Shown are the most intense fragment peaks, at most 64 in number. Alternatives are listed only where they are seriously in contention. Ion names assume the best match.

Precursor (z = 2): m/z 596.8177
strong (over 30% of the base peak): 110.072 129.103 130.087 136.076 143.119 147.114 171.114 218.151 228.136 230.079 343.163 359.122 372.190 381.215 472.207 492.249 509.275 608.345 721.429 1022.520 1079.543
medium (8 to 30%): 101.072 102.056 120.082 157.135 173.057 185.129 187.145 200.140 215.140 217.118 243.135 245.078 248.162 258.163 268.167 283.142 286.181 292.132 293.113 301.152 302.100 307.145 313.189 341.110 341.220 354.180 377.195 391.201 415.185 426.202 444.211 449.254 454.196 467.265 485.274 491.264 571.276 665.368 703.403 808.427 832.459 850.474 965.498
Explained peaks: {"y1": 147.114, "y2": 218.151, "y3": 381.215, "y4": 509.275, "y5": 608.345, "y6": 721.429, "y7": 850.474, "y8": 965.498, "y9": 1022.520, "y10": 1079.543, "b2": 171.114, "b3": 228.136, "b4": 343.163, "b5": 472.207, "y1-H2O": 129.103, "y1-NH3": 130.087, "y4-H2O": 491.264, "y4-NH3": 492.249, "y7-H2O": 832.459, "b5-H2O": 454.196, "a2": 143.119, "a3": 200.140, "a5": 444.211, "internal-GD": 173.057, "internal-EI-CO": 215.140, "internal-GGD": 230.079, "internal-EI": 243.135, "internal-DE": 245.078, "internal-QY": 292.132, "internal-GDE": 302.100, "internal-IVQ": 341.220, "internal-GGDE": 359.122, "internal-VQY": 391.201, "internal-GDEI": 415.185, "immonium Q": 101.072, "immonium E": 102.056, "immonium Y": 136.076}
Peptide: LGGDEIVQYAK
Confidence in the match: confident, 99%
PTMs: none
Error: +6.1 ppm
Intensity explained: 72%
Cleavages seen: 10 of 10
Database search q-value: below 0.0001
Protein match: Dolichol-phosphate mannosyltransferase subunit 1 (DPM1, A0A1D8PEA2)
Protein positions: 220-230
Observed mass: 1191.621 Da
Residues whose order the peaks leave open: none

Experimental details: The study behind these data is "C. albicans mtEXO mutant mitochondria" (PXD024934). Taxonomy: Candida albicans. Experimental condition: material: isolated mitochondria; extract: FASP trypsin digest. The proteins had been digested by trypsin. Which instrument and fragmentation? LTQ Orbitrap Elite and HCD.